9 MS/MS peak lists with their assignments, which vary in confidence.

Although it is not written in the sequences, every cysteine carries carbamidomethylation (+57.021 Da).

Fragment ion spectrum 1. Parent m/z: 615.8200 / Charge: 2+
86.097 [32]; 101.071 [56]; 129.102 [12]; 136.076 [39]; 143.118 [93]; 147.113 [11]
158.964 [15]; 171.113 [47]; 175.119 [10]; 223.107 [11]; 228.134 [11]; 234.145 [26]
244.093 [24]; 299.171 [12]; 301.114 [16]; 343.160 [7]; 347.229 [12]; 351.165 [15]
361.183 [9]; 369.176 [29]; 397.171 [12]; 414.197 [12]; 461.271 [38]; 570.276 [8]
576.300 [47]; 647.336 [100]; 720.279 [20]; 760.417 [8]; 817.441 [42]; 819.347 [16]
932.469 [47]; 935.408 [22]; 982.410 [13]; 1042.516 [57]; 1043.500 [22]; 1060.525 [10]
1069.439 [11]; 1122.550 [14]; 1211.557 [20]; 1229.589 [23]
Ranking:
* AVQDGIAN[+0.9840]NLSK | 85%
* AVQDGIANN[+0.9840]LSK | 10%
Mass error: +0.2 ppm | Intensity explained: 73% | Backbone bonds with an ion: 10 of 11 | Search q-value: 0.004
Annotation (best match): 147.113 is y1; 234.145 is y2; 347.229 is y3; 461.271 is y4; 576.300 is y5; 647.336 is y6; 760.417 is y7; 817.441 is y8; 932.469 is y9; 1060.525 is y10; 171.113 is b2; 299.171 is b3; 414.197 is b4; 129.102 is y1-H2O; 1042.516 is y10-H2O; 1043.500 is y10-NH3; 397.171 is b4-NH3; 143.118 is a2; 228.134 is int VQ; 244.093 is int QD; 301.114 is int QDG; 343.160 is int VQD; 86.097 is immonium L/I; 101.071 is immonium Q

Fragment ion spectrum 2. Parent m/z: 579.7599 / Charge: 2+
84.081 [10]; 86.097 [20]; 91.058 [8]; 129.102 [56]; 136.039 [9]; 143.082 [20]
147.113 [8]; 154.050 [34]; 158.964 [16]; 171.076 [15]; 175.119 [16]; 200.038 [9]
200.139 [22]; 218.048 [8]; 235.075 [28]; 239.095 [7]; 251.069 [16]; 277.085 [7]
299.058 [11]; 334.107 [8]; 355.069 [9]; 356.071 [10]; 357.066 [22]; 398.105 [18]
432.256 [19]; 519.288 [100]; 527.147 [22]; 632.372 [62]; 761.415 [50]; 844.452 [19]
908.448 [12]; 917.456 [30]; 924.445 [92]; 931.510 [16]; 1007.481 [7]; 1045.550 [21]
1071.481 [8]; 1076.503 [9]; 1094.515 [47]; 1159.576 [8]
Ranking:
* SM[+15.9949]M[+31.9898]EISSAVR | 90%
Mass error: -0.4 ppm | Intensity explained: 51% | Backbone bonds with an ion: 7 of 9 | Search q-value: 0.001
Annotation: 175.119 is y1; 432.256 is y4; 519.288 is y5; 632.372 is y6; 761.415 is y7; 924.445 is y8; 1071.481 is y9; 235.075 is b2; 398.105 is b3; 527.147 is b4; 1007.481 is y9-CH4SO; 171.076 is b2-CH4SO; 334.107 is b3-CH4SO; 86.097 is immonium L/I

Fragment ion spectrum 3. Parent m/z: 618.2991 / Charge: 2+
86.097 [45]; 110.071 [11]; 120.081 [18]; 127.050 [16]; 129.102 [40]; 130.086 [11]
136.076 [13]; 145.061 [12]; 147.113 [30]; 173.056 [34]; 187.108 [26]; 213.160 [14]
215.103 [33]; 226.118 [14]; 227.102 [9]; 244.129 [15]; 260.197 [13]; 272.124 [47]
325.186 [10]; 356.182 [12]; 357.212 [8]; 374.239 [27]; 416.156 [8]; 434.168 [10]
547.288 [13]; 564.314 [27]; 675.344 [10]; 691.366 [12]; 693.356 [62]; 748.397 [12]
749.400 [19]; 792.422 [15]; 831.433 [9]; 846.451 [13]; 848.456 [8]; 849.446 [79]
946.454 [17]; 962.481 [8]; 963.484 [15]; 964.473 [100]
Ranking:
* GDVDGVEW[+3.9949]NIK | 90%
Mass error: +0.5 ppm | Intensity explained: 77% | Backbone bonds with an ion: 9 of 10 | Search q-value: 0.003
Annotation: 147.113 is y1; 260.197 is y2; 374.239 is y3; 564.314 is y4; 693.356 is y5; 792.422 is y6; 849.446 is y7; 964.473 is y8; 173.056 is b2; 272.124 is b3; 129.102 is y1-H2O; 130.086 is y1-NH3; 357.212 is y3-NH3; 547.288 is y4-NH3; 675.344 is y5-H2O; 831.433 is y7-H2O; 946.454 is y8-H2O; 145.061 is a2; 244.129 is a3; 187.108 is int DV-CO; 215.103 is int DV; 416.156 is int EW[+3.9949]N-H2O; 434.168 is int EW[+3.9949]N; 86.097 is immonium L/I

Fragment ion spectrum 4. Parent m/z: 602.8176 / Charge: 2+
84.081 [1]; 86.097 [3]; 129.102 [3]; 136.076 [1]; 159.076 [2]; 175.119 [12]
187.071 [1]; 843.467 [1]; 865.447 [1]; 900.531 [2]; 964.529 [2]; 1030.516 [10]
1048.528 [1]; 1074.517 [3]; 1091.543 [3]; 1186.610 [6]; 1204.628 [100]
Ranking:
* LPENNIVIDR plus a sodium ion in place of a proton (+21.982 Da), site not determined | 40%
Annotation: 175.119 is y1; 843.467 is y7; 1091.543 is y9; 1030.516 is b9; 1074.517 is y9-NH3; 1204.628 is parent; 86.097 is immonium L/I

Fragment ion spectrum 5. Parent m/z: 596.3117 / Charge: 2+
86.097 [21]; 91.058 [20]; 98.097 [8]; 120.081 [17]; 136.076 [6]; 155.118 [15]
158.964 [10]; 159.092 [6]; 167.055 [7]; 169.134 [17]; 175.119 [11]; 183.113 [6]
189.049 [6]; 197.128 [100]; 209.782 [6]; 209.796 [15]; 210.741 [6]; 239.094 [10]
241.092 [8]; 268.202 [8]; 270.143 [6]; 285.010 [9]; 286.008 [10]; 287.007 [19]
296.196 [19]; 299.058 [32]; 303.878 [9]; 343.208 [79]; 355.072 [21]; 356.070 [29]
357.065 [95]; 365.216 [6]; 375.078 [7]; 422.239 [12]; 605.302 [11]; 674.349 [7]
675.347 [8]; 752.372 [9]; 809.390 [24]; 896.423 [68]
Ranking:
* [+26.0157]-LGVSGFFDPAR | 85%
Mass error: +0.4 ppm | Intensity explained: 52% | Backbone bonds with an ion: 7 of 10 | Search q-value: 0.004
Annotation: 175.119 is y1; 343.208 is y3; 605.302 is y5; 752.372 is y6; 809.390 is y7; 896.423 is y8; 197.128 is b2; 296.196 is b3; 365.216 is b4-H2O; 422.239 is b5-H2O; 169.134 is a2; 268.202 is a3; 86.097 is immonium L/I; 120.081 is immonium F

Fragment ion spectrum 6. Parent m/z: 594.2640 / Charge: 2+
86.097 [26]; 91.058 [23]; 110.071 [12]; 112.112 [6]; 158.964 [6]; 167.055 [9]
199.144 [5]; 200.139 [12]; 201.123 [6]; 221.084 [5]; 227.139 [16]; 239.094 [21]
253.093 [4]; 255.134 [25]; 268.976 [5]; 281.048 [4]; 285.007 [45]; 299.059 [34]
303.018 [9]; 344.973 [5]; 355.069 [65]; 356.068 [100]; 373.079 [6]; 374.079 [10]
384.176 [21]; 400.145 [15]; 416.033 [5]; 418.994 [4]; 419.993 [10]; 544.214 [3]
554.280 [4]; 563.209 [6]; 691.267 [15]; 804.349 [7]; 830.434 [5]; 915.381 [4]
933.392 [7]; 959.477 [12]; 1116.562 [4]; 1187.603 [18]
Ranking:
* [+26.0157]-IDELGAYHDE | 85%
Mass error: -0.7 ppm | Intensity explained: 27% | Backbone bonds with an ion: 6 of 9 | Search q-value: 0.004
Annotation: 400.145 is y3; 563.209 is y4; 691.267 is y6; 804.349 is y7; 933.392 is y8; 255.134 is b2; 384.176 is b3; 554.280 is b5; 915.381 is y8-H2O; 112.112 is a1; 227.139 is a2; 86.097 is immonium L/I; 110.071 is immonium H

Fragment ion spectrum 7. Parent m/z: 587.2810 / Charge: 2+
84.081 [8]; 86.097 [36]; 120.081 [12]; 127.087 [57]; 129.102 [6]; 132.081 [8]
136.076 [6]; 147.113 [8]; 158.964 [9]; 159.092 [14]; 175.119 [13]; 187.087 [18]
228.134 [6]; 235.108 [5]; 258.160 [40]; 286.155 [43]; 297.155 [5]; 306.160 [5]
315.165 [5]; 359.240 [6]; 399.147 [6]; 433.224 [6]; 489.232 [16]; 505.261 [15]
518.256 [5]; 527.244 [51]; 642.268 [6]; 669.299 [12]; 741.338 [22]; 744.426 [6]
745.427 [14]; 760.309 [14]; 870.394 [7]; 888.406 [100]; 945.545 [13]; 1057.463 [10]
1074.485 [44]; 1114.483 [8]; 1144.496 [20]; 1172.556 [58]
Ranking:
* VWFVDPSSSK with a sodium ion in place of a proton (+21.982 Da); the site is not settled | 90%
Annotation: 147.113 is y1; 505.261 is y5; 642.268 is y6; 741.338 is y7; 888.406 is y8; 1074.485 is y9; 286.155 is b2; 433.224 is b3; 669.299 is b5; 129.102 is y1-H2O; 870.394 is y8-H2O; 1057.463 is y9-NH3; 258.160 is a2; 84.081 is immonium K-NH3; 120.081 is immonium F; 159.092 is immonium W

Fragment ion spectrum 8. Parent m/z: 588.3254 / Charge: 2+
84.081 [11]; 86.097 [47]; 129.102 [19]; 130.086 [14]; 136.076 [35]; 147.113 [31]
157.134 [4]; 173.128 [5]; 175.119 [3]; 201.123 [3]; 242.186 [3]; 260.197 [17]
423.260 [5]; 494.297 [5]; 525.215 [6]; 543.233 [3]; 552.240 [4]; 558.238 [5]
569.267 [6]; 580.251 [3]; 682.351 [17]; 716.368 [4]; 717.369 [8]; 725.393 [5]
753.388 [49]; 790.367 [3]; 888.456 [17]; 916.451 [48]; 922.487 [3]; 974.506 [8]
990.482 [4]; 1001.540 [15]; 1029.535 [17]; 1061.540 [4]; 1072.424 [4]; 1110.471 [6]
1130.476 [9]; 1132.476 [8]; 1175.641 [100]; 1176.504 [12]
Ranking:
* [+26.0157]-ARDEAIAYLK | 75%
Annotation: 147.113 is y1; 260.197 is y2; 423.260 is y3; 494.297 is y4; 922.487 is y8; 569.267 is b5; 682.351 is b6; 753.388 is b7; 916.451 is b8; 1029.535 is b9; 129.102 is y1-H2O; 130.086 is y1-NH3; 242.186 is y2-H2O; 552.240 is b5-NH3; 725.393 is a7; 888.456 is a8; 1001.540 is a9; 1175.641 is parent; 84.081 is immonium K-NH3; 86.097 is immonium L/I; 136.076 is immonium Y

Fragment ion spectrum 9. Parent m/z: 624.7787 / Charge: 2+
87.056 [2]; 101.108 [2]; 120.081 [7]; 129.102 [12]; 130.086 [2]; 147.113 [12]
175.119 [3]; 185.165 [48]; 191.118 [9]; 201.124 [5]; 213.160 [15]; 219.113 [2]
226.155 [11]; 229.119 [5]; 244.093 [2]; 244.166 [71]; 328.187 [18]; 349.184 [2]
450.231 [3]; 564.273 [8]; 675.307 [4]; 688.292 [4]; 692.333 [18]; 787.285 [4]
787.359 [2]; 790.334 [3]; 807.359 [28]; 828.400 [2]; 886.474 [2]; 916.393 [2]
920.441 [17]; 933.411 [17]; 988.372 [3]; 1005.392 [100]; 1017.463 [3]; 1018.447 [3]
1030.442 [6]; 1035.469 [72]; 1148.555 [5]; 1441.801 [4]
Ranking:
* AFNEVYGSDPK with a sodium ion in place of a proton (+21.982 Da) (unlocalised) | 90%
Annotation: 147.113 is y1; 244.166 is y2; 688.292 is y6; 787.359 is y7; 1030.442 is y9; 219.113 is b2; 1005.392 is b9; 129.102 is y1-H2O; 130.086 is y1-NH3; 226.155 is y2-H2O; 988.372 is b9-NH3; 191.118 is a2; 201.124 is int EV-CO; 229.119 is int EV; 244.093 is int NE; 87.056 is immonium N; 101.108 is immonium K; 120.081 is immonium F

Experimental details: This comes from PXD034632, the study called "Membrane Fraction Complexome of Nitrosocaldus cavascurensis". Organism of origin: Candidatus Nitrosocaldus cavascurensis. For digestion, trypsin was used. Instrument = Q Exactive HF. Multiply charged fragments may be listed at their singly charged m/z, since the data were charge-deconvoluted.